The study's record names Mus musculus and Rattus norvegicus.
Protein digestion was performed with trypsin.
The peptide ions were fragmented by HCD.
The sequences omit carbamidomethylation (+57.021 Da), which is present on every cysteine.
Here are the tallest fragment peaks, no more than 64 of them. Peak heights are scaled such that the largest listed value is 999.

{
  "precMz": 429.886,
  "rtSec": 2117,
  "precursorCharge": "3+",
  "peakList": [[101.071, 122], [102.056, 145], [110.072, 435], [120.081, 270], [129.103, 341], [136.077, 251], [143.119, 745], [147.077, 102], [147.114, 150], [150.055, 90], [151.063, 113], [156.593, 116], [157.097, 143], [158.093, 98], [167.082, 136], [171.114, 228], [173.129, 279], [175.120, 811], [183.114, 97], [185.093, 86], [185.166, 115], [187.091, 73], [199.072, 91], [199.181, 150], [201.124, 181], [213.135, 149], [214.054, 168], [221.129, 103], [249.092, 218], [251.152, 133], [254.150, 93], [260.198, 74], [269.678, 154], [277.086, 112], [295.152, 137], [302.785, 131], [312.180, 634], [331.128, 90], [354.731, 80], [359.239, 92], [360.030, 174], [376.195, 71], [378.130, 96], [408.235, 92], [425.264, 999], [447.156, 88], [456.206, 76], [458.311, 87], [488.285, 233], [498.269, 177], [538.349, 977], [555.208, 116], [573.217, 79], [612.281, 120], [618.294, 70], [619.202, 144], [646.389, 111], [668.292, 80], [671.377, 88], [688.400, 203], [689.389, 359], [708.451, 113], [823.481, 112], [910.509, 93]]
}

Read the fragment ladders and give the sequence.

Charge 3+ and m/z 429.886 put the neutral mass of the precursor at 1286.636 Da.

y series, reading in from the C-terminus, initial value water plus a proton (19.018):
y1 175.120: +156.102 = R
y2 312.180: +137.060 = H
y3 425.264: +113.084 = L/I
y4 538.349: +113.085 = L/I
y6 708.451: +170.102 = a gap (could be A + V, or G + L/I, in either order)
y7 823.481: +115.030 = D
y8 910.509: +87.028 = S
The gap from the last y ion to the whole peptide (MH+) is 377.13, which corresponds to a gap (residues unknown)

Start at 1.007 (a proton) and follow the b series from the N-terminus:
b2 249.092: +248.085 = a gap (could be M(+15.99) + T, in either order)
b3 378.130: +129.038 = E

So far the sequence reads <248.085>ESD<170.102>LLHR, with masses in place of the unread parts. Read L as L or I.

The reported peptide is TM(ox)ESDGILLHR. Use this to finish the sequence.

248.085: TM(ox), 248.083 by calculation
170.102: GI, 170.106 by calculation
Total: 1286.629 Da calculated, 1286.636 Da from the precursor.

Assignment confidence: confident, 99%
Marked peaks: 425.264 y3; 538.349 y4; 175.120 y1; 143.119 int(GI-CO); 312.180 y2; 110.072 imm(H); 171.114 int(GI); 249.092 b2; 269.678 y4^2; 213.135 y3^2; 102.056 imm(E); 619.202 b6-H2O; 295.152 y2-NH3; 251.152 int(LH); 156.593 y2^2; 708.451 y6; 823.481 y7; 277.086 int(M(ox)E); 158.093 y1-NH3; 378.130 b3; 910.509 y8; 408.235 y3-NH3; 447.156 b4-H2O; 185.093 b2-CH4SO; 354.731 y6^2; 573.217 b6-CH4SO